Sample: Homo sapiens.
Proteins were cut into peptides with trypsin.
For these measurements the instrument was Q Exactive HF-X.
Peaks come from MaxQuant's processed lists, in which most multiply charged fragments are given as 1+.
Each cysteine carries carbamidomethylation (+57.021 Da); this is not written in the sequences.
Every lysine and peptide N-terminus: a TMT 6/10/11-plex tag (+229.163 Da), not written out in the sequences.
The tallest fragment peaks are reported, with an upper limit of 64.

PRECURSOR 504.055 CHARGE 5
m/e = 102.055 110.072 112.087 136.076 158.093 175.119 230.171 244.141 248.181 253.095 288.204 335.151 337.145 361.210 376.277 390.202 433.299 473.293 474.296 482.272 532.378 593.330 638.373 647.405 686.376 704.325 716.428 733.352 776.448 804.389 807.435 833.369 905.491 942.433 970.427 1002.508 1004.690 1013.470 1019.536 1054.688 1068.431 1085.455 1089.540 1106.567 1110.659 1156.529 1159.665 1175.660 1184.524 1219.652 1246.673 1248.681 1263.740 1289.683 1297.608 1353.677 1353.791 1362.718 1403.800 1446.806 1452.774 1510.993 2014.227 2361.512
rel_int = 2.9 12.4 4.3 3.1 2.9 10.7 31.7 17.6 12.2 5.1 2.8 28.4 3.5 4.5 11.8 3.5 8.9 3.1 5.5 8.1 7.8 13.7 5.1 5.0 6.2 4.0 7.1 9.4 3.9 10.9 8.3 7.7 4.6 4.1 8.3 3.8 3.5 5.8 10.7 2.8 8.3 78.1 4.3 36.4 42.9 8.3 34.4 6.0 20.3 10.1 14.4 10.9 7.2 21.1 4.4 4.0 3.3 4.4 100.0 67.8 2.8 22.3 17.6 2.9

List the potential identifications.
{"CGQEEHDVLLSNEEDRK": "almost certain"}

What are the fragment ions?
{"376.277": "y1+", "532.378": "y2+", "647.405": "y3+", "776.448": "y4+", "905.491": "y5+", "1019.536": "y6+", "1106.567": "y7+", "1219.652": "y8+", "390.202": "b1+", "704.325": "b4+", "833.369": "b5+", "970.427": "b6+", "1085.455": "b7+", "1184.524": "b8+", "1297.608": "b9+", "1002.508": "y6-NH3+", "1089.540": "y7-NH3+", "1068.431": "b7-NH3+", "942.433": "a6+", "1156.529": "a8+", "102.055": "imm(E)", "110.072": "imm(H)", "112.087": "imm(R-NH3)", "230.171": "cleaved tag"}

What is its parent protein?
Testin (TES, Q9UGI8), residues 46 to 62.

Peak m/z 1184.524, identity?
That's b8+ at m/z 1184.524, in other words the first 8 residues (CGQEEHDV), charge 1+.